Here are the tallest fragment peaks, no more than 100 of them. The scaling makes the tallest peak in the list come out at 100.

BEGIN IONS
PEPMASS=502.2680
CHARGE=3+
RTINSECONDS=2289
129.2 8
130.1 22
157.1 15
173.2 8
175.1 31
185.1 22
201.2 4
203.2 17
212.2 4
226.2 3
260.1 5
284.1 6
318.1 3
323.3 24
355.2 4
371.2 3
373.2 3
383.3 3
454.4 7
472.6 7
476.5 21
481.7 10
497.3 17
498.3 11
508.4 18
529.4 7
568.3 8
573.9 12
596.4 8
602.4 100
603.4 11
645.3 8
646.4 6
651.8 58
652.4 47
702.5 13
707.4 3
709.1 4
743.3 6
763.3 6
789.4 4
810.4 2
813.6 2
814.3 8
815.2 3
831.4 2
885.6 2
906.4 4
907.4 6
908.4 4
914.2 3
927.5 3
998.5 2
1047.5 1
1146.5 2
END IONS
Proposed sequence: TTVGMALADSLNRR (confidence 0.99)
PTMs: none; Chemical formula: C61H109N21O21S; Error: -0.4 ppm; Cleavages seen: 9 of 13; Observed mass: 1503.782 Da
Fragment ions:
- y1-H2O+, 157.1
- y1+, 175.1
- b2-H2O+, 185.1
- b2+, 203.2
- b3-H2O+, 284.1
- y5++, 323.3
- b8++, 373.2
- y9++, 508.4
- y10++, 573.9
- y11++, 602.4
- y5+, 645.3
- y12++, 651.8
- y13++, 702.5
- y6-NH3+, 743.3
- y7+, 831.4
- y8-NH3+, 927.5
- y9-NH3+, 998.5
- y10+, 1146.5

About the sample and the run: The digest was prepared with trypsin. MS2 spectra: HCD, acquired on Orbitrap Fusion. MS2 resolution: low (0.5 m/z tolerance).